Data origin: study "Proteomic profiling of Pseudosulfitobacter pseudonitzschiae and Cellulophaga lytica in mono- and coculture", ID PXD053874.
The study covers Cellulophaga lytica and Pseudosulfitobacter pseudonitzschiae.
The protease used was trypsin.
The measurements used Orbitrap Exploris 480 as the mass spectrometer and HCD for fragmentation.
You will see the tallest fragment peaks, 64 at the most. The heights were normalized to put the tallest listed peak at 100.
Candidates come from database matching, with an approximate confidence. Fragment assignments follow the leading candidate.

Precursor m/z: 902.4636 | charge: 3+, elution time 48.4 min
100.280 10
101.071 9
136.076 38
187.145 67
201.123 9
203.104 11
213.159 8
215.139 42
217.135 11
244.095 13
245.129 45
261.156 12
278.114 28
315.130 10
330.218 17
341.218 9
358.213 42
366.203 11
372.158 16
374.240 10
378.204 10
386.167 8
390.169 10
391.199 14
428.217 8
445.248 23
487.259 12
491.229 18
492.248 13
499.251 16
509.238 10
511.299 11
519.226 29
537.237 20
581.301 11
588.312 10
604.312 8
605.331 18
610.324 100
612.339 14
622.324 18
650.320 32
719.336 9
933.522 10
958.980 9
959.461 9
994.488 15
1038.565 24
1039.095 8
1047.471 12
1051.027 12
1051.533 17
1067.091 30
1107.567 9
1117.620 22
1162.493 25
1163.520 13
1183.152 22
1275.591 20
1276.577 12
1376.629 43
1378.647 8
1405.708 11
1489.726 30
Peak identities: 261.156 y3 +GKG; 374.240 y4 +L; 511.299 y5 +H; 1047.471 y9; 1162.493 y10 +D; 1275.591 y11 +L; 1376.629 y12 +T; 1489.726 y13 +L; 958.980 y17(2+); 994.488 y18(2+) +A; 1051.027 y19(2+) +L; 1107.567 y20(2+) +L; 215.139 b2 +TL; 378.204 b3 +Y; 492.248 b4 +N; 605.331 b5 +L; 622.324 y6-18; 588.312 b5-17; 187.145 a2; 315.130 AQD internal; 341.218 NLL internal; 386.167 AAQD internal; 391.199 LYN internal; 428.217 AQDI internal; 509.238 EEHL internal; 101.071 Q immonium; 136.076 Y immonium; 1051.533 y19(2+) 13C
Candidates, best first:
1) TLYNLLAAQDILTLDDYEEHLGKG, 99%
Formula: C121H189N29O41
Calculated monoisotopic mass: 2704.3596 Da
Error: +3.5 ppm
Explained intensity: 42%
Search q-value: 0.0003
Species: Cellulophaga lytica
Residues whose order the peaks leave open: T1-L2, A8-I11, D16-E19, G22-G24